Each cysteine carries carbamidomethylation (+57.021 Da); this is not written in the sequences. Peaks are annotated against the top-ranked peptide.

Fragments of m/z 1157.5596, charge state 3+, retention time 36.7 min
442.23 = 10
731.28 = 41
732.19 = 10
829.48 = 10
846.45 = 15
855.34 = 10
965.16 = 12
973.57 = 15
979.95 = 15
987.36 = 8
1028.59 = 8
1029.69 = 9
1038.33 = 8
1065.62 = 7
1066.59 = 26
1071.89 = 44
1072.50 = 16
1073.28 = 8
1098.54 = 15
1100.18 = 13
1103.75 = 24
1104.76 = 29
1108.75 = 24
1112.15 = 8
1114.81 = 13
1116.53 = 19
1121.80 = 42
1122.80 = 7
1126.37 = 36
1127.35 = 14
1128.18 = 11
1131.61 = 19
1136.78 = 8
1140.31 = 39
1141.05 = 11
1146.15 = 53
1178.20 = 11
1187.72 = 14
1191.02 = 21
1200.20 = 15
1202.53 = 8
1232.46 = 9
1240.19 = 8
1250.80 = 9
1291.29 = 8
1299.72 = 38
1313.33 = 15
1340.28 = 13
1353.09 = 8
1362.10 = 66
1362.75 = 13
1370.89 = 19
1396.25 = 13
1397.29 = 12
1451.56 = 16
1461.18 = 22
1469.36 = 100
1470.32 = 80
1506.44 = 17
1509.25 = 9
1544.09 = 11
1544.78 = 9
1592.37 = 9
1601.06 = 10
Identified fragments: 1469.36 (y25^2), 1362.10 (b23-H2O^2 or b23-NH3^2), 1071.89 (y27^3), 731.28 (y6), 1299.72 (y22^2), 1066.59 (b18^2), 1370.89 (b23^2), 1313.33 (b22^2), 973.57 (y16^2), 979.95 (y25^3), 846.45 (y7), 1098.54 (b9), 1114.81 (y28^3), 1178.20 (y20-H2O^2), 1544.09 (b26^2), 442.23 (y4), 732.19 (y6 M+1), 1038.33 (b17^2), 1202.53 (y10), 1240.19 (b21-H2O^2), 1065.62 (y27-H2O^3)
Best hit: EEFKPNKPKPCGLCNQFGHEVKDCEGLPR
Est. probability: 99%
Mods: only the fixed ones
Chemical formula: C149H232N44O46S3
Calculated monoisotopic mass: 3469.6329 Da
Cleavages seen: 13 of 28
Source protein: 5'-3' exoribonuclease 2 (XRN2, Q9H0D6)
Order taken from the database: F3-K4, P5-K7, P8-K9, P10-L13, C14-F17, E20-K22, C24-E25, L27-R29

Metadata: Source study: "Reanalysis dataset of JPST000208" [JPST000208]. The analysed material came from Homo sapiens. Conditions of this sample: material: cultured cells; health: colorectal cancer; mixed cell lines: SW480 (non-metastatic) and SW620 (metastatic). Proteolysis was carried out with trypsin. Measured on LTQ Orbitrap Velos. Fragment tolerance: 0.5 m/z.